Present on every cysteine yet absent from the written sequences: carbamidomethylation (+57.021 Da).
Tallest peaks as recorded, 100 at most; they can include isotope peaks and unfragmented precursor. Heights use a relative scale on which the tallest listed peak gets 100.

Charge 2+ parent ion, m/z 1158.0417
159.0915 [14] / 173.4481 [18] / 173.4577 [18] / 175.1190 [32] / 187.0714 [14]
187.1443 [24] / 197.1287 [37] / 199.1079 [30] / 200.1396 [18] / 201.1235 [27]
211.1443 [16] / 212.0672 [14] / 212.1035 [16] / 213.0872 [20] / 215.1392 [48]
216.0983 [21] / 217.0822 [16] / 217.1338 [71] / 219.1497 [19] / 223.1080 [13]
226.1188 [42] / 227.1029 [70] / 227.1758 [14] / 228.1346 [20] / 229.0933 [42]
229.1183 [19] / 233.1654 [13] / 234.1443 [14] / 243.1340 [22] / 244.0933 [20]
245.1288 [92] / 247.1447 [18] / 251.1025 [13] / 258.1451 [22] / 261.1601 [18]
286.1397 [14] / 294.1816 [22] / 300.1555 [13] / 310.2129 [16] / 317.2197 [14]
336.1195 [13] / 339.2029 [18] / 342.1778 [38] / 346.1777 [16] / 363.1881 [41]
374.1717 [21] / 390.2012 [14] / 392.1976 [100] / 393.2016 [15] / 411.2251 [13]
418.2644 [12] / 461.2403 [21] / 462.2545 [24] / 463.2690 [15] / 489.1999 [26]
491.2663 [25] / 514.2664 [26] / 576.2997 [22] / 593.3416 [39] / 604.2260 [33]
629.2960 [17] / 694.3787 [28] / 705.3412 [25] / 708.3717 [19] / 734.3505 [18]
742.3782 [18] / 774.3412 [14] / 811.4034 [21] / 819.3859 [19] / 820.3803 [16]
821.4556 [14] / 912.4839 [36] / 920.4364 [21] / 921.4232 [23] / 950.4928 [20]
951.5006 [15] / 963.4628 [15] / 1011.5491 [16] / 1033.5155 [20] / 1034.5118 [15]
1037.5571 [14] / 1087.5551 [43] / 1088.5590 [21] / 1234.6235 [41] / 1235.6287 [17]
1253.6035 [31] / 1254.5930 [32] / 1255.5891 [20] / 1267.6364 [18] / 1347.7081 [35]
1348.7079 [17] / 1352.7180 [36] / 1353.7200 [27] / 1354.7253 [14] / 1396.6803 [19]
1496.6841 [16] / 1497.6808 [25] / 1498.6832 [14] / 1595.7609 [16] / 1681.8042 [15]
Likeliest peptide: TSYGDEDSILFHEIDTIGFR
Confidence: 0.90
Next best: nothing close
Modifications: none | Error: -2.8 ppm | Share of listed intensity explained: 13% | From protein: Outer membrane protein, OMP85 family (HMPREF0397_1768, D5REY3) | Protein positions: 432-451 | Protein's organism: Fusobacterium nucleatum | Measured neutral mass: 2314.069 Da | Order not fixed by the main ion series: T1-I9, T16-F19
Explained peaks: 175.1190 y1, 593.3416 y5, 708.3717 y6, 821.4556 y7, 950.4928 y8, 951.5006 y8 13C, 1087.5551 y9, 1088.5590 y9 13C, 1234.6235 y10, 1235.6287 y10 13C, 1347.7081 y11, 1348.7079 y11 13C

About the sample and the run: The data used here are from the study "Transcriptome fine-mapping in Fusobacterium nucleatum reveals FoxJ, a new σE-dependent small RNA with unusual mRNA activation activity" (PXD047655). organism=Fusobacterium nucleatum subsp. nucleatum ATCC 23726. Sample details: strain: ATCC 23726; material: cells; genome: NZ_CP028109.1. Protein cleavage by trypsin. Instrument used: Orbitrap Fusion. Fragmentation used: HCD.